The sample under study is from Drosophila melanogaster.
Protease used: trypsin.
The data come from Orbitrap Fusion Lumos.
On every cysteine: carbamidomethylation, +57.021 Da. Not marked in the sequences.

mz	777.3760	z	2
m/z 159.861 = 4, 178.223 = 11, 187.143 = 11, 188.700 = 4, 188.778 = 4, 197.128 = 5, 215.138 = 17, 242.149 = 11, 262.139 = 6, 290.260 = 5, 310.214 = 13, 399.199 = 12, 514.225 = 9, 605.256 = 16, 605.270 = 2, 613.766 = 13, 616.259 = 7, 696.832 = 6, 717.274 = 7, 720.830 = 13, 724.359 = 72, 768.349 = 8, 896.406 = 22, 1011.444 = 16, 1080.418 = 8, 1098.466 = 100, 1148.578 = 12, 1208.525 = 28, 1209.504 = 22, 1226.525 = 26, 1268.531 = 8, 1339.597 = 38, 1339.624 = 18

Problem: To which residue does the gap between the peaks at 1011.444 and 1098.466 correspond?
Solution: For a gap of 87.022, the match is serine (S), with residue mass 87.032.

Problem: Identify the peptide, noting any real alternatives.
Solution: ITIQSDGDPIDHDK (0.99)

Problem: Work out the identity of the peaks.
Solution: 1098.466 [y10], 724.359 [y6], 1208.525 [y11-H2O], 1226.525 [y11], 1209.504 [y11-NH3], 896.406 [y8], 215.138 [b2], 605.256 [y11-NH3++], 1011.444 [y9], 720.830 [y13++], 310.214 [b3-H2O], 613.766 [y11++], 399.199 [y3], 242.149 [int. IQ], 187.143 [a2], 514.225 [y4], 262.139 [y2], 197.128 [b2-H2O]